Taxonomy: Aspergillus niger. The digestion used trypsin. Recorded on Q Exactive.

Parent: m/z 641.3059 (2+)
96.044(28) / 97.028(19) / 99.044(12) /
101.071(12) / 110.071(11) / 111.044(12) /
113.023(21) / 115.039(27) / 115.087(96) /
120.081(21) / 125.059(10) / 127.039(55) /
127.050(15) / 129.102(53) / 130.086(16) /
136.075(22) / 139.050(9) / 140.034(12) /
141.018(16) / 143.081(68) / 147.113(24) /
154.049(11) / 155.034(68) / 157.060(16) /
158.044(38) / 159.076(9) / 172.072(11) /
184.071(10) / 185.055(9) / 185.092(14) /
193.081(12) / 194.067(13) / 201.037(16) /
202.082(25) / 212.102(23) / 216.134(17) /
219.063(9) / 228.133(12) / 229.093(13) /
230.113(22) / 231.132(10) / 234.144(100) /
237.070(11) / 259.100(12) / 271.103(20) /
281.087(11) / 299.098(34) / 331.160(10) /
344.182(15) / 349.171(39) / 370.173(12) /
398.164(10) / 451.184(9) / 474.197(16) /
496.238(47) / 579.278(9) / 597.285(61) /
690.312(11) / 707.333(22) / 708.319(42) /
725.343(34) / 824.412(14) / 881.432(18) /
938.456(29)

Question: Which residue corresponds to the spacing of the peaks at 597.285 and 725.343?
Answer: Difference 128.058, in line with glutamine (Q) (residue mass 128.059).

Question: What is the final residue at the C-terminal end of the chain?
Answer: K, that is, lysine.

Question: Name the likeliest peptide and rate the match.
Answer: {"AASNGGVQTFDSK": "99%"}

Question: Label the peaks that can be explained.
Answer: immonium Q 101.071, a2 115.087, immonium F 120.081, y1-H2O 129.102, y1-NH3 130.086, b2 143.081, y1 147.113, internal AS 159.076, internal NG 172.072, internal SN-H2O 184.071, internal SN 202.082, b3-H2O 212.102, y2-H2O 216.134, internal VQ 228.133, internal NGG 229.093, b3 230.113, y2 234.144, y3-H2O 331.160, y3 349.171, internal TFDS 451.184, y4 496.238, y5-H2O 579.278, y5 597.285, y6-H2O 707.333, y6-NH3 708.319, y6 725.343, y7 824.412, y8 881.432, y9 938.456

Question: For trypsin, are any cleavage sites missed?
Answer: No missed cleavages.

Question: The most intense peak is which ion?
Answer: The m/z 234.144 peak is y2, meaning the last 2 residues (SK), charge 1+.